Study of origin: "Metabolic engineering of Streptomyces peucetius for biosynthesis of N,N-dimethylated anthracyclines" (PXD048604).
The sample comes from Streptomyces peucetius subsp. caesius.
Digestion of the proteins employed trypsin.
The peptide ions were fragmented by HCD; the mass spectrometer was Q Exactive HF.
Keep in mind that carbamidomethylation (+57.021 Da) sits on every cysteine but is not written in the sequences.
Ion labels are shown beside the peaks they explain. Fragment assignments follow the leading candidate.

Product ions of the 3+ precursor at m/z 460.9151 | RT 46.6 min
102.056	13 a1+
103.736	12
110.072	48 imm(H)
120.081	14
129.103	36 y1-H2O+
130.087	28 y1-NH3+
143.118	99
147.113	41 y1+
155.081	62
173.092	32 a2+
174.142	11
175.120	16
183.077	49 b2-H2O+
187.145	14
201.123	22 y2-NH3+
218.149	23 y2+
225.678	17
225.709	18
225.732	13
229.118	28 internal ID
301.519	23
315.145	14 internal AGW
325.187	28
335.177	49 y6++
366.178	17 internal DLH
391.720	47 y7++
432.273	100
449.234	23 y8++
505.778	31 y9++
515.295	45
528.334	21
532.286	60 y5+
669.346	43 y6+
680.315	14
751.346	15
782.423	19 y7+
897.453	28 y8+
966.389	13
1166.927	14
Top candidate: EAGLIDLHAGWAK
Reliability: possible
Competing matches: EAGLLDLHAGWAK, possible
Precursor neutral mass: 1379.723 Da